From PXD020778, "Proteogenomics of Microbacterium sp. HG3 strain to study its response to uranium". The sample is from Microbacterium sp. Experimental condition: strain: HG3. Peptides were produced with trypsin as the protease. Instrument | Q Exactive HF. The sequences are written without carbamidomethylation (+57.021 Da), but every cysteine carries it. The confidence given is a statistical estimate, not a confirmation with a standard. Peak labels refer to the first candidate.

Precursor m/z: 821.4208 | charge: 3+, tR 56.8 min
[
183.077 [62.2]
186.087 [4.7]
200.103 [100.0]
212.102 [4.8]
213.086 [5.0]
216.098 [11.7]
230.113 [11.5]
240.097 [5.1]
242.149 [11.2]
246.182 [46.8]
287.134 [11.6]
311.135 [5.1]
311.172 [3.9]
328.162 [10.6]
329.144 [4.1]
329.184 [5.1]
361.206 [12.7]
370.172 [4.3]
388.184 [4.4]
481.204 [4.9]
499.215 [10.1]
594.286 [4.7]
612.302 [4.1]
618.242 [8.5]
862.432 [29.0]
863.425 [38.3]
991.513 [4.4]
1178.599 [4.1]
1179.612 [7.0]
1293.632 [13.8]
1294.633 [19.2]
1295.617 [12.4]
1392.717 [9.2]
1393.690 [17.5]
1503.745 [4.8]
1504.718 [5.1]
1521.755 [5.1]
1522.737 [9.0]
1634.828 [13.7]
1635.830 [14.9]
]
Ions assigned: 246.182 is y2 +VK, 361.206 is y3 +D, 863.425 is y7, 991.513 is y8 +K, 1294.633 is y11 +DST, 1393.690 is y12 +V, 1521.755 is y13 +Q, 1634.828 is y14 +L, 200.103 is b2 +AQ, 328.162 is b3 +Q, 1503.745 is y13-H2O, 1504.718 is y13-NH3, 183.077 is b2-NH3, 311.135 is b3-NH3, 186.087 is int. AN, 212.102 is int. QT-H2O, 216.098 is int. NT, 230.113 is int. QT, 242.149 is int. LQ, 287.134 is int. TAN, 311.172 is int. NTI-H2O, 329.184 is int. NTI, 388.184 is int. TANT, 618.242 is int. PQ[+0.9840]FED, 1635.830 is y14 isotope
Best match: AQQTANTILQVDSTKPQ[+0.9840]FEDVK, probability 90%
Mods: deamidation on Q17
Formula: C106H172N28O39
Calculated mass: 2461.2336 Da
Bonds covered: 10 of 21
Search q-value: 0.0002
Neutral mass: 2461.241 Da